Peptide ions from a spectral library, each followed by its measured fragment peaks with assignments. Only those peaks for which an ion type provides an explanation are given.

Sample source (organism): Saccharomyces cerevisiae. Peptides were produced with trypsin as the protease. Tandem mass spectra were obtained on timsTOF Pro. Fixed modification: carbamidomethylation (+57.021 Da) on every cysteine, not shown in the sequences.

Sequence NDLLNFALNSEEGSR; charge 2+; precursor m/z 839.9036
- 230.077 | 9 <b2>
- 319.169 | 6 <y3>
- 326.131 | 4 <b3-17>
- 343.160 | 60 <b3>
- 448.211 | 11 <y4>
- 456.242 | 29 <b4>
- 542.294 | 3 <a5>
- 553.264 | 9 <b5-17>
- 570.287 | 23 <b5>
- 659.811 | 9 <y12-18(2+)>
- 664.286 | 22 <y6>
- 689.360 | 7 <a6>
- 700.325 | 15 <b6-17>
- 717.354 | 43 <b6>
- 771.366 | 18 <b7-17>
- 778.326 | 44 <y7>
- 782.876 | 3 <y14(2+)>
- 788.384 | 25 <b7>
- 884.440 | 4 <b8-17>
- 891.416 | 31 <y8>
- 901.477 | 11 <b8>
- 962.453 | 42 <y9>
- 998.501 | 4 <b9-17>
- 1109.523 | 10 <y10>
- 1223.573 | 14 <y11>
- 1336.654 | 7 <y12>
- 1449.734 | 13 <y13>
- 1678.798 | 100 <p>
Confidence: almost certain, 99%

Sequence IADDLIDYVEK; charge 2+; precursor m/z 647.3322
- 302.095 | 15 <ADD internal>
- 415.185 | 49 <b4>
- 457.223 | 20 <DDLI internal>
- 528.260 | 96 <b5>
- 538.282 | 72 <y4>
- 638.322 | 18 <p-18(2+)>
- 641.344 | 17 <b6>
- 653.311 | 38 <y5>
- 766.392 | 100 <y6>
- 879.474 | 65 <y7>
- 919.437 | 17 <b8>
- 1109.530 | 60 <y9>
- 1180.577 | 27 <y10>
Confidence: almost certain, 99%

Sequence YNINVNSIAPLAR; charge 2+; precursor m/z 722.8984
- 261.087 | 17 <b2-17>
- 278.111 | 53 <b2>
- 342.177 | 7 <NIN internal>
- 391.198 | 9 <b3>
- 456.292 | 65 <y4>
- 470.783 | 5 <y9(2+)>
- 488.215 | 7 <b4-17>
- 505.239 | 25 <b4>
- 527.327 | 84 <y5>
- 575.835 | 8 <y11-17(2+)>
- 576.312 | 18 <a5>
- 587.279 | 19 <b5-17>
- 604.305 | 36 <b5>
- 640.409 | 25 <y6>
- 641.358 | 7 <y12(2+)>
- 713.888 | 6 <p-18(2+)>
- 718.343 | 11 <b6>
- 727.448 | 22 <y7>
- 824.452 | 6 <y8-17>
- 841.484 | 100 <y8>
- 940.553 | 30 <y9>
- 972.488 | 4 <b9-17>
- 1054.596 | 32 <y10>
- 1167.683 | 18 <y11>
Confidence: almost certain, 99%

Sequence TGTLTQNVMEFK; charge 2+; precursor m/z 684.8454
- 214.116 | 4 <NV internal>
- 242.111 | 17 <b3-18>
- 260.123 | 30 <b3>
- 294.182 | 25 <y2>
- 343.194 | 4 <LTQ internal>
- 345.212 | 15 <a4>
- 355.197 | 17 <b4-18>
- 373.206 | 12 <b4>
- 405.213 | 13 <y3-18>
- 423.223 | 23 <y3>
- 443.224 | 4 <TQNV internal>
- 456.243 | 18 <b5-18>
- 474.203 | 4 <NVME internal>
- 474.255 | 14 <b5>
- 546.278 | 4 <y9-18(2+)>
- 546.780 | 4 <y9-18(2+) iso1>
- 554.262 | 47 <y4>
- 584.298 | 8 <b6-18>
- 602.305 | 5 <b6>
- 653.328 | 23 <y5>
- 716.353 | 6 <b7>
- 749.354 | 6 <y6-18>
- 767.371 | 58 <y6>
- 787.423 | 4 <a8>
- 797.409 | 14 <b8-18>
- 815.423 | 10 <b8>
- 877.419 | 7 <y7-18>
- 878.401 | 14 <y7-17>
- 895.431 | 62 <y7>
- 928.447 | 7 <b9-18>
- 979.460 | 7 <y8-17>
- 996.479 | 100 <y8>
- 1057.496 | 5 <b10-18>
- 1109.564 | 35 <y9>
- 1192.601 | 67 <y10-18>
- 1210.613 | 20 <y10>
- 1249.622 | 13 <y11-18>
- 1267.632 | 4 <y11>
- 1368.682 | 53 <p>
Confidence: almost certain, 99%